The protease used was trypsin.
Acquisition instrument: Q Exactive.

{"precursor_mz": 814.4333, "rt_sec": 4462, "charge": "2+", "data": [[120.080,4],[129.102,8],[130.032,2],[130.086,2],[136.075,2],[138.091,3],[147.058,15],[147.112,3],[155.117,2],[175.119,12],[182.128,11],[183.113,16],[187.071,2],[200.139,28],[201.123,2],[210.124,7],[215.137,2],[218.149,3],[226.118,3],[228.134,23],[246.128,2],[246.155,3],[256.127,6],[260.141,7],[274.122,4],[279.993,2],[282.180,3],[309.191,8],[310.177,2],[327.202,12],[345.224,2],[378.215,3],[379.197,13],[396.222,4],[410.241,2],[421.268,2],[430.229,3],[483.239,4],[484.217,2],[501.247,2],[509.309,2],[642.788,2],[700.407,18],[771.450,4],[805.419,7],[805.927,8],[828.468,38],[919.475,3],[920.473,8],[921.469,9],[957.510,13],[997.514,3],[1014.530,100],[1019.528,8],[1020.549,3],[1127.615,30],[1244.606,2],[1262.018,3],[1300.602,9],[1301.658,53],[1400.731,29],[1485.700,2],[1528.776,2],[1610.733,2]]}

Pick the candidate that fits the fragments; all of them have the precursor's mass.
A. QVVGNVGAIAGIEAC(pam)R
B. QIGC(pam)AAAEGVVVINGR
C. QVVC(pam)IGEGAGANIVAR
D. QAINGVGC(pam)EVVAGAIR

Selected: C, QVVC(pam)IGEGAGANIVAR. Matched b and y ions by option: 5 for A, 1 for B, 14 for C and 1 for D.

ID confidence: 0.90
Fragment assignments: 175.119 [y1+], 246.155 [y2+], 345.224 [y3+], 700.407 [y7+], 771.450 [y8+], 828.468 [y9+], 957.510 [y10+], 1014.530 [y11+], 1127.615 [y12+], 1301.658 [y13+], 1400.731 [y14+], 228.134 [b2+], 327.202 [b3+], 501.247 [b4+], 210.124 [b2-H2O+], 309.191 [b3-H2O+], 310.177 [b3-NH3+], 483.239 [b4-H2O+], 484.217 [b4-NH3+], 200.139 [a2+], 805.419 [precursor-H2O++], 187.071 [internal GE], 246.128 [internal VC(pam)-CO], 274.122 [internal VC(pam)], 805.927 [precursor-H2O++ isotope]